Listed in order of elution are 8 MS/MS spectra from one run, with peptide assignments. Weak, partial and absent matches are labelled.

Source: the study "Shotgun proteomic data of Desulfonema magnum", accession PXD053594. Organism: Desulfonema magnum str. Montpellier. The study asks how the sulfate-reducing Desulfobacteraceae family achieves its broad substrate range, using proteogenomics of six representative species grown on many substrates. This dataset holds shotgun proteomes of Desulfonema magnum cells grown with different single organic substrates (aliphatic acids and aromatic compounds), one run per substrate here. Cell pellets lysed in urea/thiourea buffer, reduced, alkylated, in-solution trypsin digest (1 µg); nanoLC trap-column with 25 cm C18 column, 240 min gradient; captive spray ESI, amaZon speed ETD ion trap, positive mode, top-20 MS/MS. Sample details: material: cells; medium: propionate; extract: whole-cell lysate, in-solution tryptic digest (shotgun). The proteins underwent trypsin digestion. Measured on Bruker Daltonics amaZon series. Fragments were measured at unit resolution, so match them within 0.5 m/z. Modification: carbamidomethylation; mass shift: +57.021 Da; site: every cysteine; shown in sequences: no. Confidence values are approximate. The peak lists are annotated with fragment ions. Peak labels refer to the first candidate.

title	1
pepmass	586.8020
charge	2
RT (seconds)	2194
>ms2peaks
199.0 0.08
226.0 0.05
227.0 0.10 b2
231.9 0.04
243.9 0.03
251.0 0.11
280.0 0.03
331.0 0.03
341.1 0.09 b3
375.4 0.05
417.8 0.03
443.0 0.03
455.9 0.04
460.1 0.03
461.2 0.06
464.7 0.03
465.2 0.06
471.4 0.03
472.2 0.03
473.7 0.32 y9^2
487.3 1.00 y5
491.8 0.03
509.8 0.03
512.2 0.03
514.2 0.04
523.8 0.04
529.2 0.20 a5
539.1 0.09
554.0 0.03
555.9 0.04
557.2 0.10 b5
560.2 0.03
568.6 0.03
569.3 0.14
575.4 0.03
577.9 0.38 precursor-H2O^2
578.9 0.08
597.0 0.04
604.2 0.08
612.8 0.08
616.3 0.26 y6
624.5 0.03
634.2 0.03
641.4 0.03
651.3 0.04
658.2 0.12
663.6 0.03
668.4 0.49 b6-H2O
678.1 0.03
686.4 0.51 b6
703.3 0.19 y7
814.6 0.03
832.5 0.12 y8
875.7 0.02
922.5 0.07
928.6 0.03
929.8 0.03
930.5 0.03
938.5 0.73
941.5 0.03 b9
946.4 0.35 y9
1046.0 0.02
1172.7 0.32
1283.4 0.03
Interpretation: LINESEPGTGR
Chance of being right: 99%
Precursor mass error: +5.2 ppm; Protein: 4Fe-4S dicluster domain-containing protein (dnm_036620, A0A975GP77); Protein positions: 170-180

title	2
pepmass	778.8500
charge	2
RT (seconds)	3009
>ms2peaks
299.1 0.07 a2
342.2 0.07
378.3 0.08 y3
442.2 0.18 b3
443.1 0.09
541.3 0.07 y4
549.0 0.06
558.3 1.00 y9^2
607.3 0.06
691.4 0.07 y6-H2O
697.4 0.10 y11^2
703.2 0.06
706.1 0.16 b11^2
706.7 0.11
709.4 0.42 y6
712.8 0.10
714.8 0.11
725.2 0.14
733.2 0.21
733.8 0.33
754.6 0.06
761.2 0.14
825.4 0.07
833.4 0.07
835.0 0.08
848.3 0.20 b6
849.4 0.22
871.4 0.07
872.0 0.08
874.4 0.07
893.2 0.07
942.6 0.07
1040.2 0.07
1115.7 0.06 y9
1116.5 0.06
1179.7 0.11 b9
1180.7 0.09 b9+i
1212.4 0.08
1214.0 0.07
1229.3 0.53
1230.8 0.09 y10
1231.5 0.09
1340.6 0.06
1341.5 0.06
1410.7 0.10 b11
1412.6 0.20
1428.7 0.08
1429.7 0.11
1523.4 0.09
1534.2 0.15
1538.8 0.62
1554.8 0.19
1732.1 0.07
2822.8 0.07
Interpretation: YYDYSRPAYCAK
Chance of being right: 95%
Precursor mass error: +5.7 ppm; Protein: Glutaconyl-CoA decarboxylase, subunit alpha (gcdA, A0A975BV09); Protein positions: 521-532

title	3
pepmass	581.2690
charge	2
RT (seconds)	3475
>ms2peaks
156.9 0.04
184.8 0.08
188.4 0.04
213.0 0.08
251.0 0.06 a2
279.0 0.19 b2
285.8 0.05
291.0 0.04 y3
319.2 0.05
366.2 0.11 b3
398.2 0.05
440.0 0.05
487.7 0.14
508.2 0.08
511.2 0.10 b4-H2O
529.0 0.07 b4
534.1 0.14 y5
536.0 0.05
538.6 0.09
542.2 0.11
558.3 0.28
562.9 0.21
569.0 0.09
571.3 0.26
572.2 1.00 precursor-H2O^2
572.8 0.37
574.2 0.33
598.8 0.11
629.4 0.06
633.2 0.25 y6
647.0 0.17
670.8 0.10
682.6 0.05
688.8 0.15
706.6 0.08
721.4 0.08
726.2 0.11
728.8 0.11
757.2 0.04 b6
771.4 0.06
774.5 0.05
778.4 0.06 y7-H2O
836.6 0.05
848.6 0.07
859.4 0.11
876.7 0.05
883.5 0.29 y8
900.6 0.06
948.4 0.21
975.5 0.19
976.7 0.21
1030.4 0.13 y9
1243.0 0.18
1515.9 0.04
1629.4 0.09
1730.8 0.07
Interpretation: MFSYVENSGK
Chance of being right: 95%
Precursor mass error: +5.4 ppm; Protein: Cell division protein FtsZ (ftsZ, A0A975GK29); Protein positions: 1-10

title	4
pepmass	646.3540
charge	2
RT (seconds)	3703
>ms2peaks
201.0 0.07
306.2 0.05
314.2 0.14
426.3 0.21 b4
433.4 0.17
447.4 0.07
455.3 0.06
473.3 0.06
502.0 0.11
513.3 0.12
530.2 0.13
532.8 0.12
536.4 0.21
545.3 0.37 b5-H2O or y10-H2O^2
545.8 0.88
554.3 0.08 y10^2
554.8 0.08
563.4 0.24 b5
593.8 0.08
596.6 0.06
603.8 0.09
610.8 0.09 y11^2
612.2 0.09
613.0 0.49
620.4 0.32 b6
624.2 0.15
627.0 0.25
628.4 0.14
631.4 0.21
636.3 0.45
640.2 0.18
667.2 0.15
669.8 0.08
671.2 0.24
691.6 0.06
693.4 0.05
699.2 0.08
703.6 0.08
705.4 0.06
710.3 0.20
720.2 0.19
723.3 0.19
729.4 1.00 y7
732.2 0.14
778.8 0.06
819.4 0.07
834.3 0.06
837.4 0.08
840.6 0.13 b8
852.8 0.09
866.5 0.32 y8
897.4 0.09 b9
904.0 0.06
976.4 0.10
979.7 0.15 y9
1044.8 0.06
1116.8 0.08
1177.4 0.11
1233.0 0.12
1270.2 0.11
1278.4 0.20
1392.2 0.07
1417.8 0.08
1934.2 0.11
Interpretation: ALQIHGGYGFTK
Chance of being right: 99%
Precursor mass error: +16.5 ppm; Protein: Cyclohex-1-ene-1-carbonyl-CoA dehydrogenase (bcd, A0A975BPD5); Protein positions: 337-348

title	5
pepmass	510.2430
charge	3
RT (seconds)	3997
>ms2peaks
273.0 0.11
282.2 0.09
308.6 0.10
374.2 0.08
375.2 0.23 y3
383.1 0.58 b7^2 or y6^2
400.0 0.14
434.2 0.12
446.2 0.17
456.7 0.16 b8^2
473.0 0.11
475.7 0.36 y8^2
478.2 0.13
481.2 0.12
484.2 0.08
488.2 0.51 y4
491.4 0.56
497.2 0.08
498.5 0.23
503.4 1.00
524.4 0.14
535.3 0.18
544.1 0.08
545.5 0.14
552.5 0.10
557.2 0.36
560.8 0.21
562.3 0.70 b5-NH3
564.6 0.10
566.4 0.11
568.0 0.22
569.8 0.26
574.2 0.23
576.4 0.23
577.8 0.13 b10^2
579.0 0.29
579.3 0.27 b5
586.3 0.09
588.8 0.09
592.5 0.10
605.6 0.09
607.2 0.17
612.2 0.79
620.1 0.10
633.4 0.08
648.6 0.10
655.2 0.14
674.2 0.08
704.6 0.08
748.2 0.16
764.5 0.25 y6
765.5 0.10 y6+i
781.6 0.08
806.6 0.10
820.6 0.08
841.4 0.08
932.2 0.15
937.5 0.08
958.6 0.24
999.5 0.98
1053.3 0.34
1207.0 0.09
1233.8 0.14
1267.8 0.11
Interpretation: QHQANADFELLDK
Chance of being right: 80%
Close rivals: other (confidence 20%)

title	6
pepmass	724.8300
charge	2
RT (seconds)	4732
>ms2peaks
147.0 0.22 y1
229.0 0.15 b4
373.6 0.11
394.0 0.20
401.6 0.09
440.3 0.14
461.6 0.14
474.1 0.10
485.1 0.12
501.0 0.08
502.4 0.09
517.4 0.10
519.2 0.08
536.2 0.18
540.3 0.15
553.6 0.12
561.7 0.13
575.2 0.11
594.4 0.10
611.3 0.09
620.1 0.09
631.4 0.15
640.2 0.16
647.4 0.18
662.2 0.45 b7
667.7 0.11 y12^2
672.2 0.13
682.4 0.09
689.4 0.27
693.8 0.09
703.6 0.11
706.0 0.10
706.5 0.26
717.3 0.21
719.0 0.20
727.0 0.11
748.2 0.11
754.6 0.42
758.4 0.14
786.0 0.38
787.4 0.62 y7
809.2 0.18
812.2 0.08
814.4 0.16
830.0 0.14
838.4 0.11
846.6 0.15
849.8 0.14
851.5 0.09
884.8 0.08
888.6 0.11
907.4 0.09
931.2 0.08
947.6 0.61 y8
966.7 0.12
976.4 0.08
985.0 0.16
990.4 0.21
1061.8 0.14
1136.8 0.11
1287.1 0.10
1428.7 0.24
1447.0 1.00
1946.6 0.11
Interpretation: GGGGCICPESTLLK
Chance of being right: 90%
Precursor mass error: -23.8 ppm; Protein: Cobyrinic acid ac-diamide synthase (dnm_063880, A0A975GQX1); Protein positions: 110-123

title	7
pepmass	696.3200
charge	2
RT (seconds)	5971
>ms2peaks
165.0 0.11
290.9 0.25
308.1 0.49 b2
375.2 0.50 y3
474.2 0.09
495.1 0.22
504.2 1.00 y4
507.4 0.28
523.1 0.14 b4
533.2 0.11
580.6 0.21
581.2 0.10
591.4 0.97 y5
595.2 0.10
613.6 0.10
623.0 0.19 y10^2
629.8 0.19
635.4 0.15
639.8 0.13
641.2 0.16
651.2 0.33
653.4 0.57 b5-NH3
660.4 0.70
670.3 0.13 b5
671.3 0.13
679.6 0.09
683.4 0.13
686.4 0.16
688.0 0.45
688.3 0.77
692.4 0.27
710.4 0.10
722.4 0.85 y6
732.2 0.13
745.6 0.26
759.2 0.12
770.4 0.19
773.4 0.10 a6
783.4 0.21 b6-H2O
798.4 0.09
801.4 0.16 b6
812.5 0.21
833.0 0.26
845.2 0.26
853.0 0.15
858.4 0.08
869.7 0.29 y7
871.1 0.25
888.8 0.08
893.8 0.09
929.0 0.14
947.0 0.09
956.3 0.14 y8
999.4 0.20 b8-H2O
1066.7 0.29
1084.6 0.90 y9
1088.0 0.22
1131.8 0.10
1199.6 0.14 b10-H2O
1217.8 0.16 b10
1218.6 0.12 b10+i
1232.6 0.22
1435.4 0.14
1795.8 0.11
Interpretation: FCQSFMSELSR
Chance of being right: 99%
Precursor mass error: +17.6 ppm; Protein: Glutamate dehydrogenase (gdhA, A0A975BRN9); Protein positions: 140-150

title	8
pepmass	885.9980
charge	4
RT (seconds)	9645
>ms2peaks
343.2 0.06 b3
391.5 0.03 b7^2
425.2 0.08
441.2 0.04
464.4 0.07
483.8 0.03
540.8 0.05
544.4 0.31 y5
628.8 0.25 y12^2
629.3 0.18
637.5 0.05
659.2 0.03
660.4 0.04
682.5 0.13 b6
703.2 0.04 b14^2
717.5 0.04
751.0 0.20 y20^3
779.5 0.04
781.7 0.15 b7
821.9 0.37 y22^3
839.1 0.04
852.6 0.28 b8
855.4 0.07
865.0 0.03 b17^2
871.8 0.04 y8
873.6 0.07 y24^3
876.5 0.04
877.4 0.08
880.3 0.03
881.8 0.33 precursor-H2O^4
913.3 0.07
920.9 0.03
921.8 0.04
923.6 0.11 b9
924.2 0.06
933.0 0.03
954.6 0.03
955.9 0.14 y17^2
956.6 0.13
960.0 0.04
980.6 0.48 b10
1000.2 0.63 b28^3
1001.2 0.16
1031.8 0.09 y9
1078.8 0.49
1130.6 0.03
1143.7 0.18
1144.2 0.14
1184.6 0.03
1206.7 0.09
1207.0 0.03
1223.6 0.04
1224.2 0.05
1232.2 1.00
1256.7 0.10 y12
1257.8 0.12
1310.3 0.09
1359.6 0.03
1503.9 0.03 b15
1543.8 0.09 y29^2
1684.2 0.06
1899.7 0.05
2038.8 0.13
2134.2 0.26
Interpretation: RADILIVAAGVPDLVKPEWIKPGACVIDVGVNR
Chance of being right: 99%
Precursor mass error: -0.6 ppm; Protein: Bifunctional protein FolD (folD, A0A975GM66); Protein positions: 208-240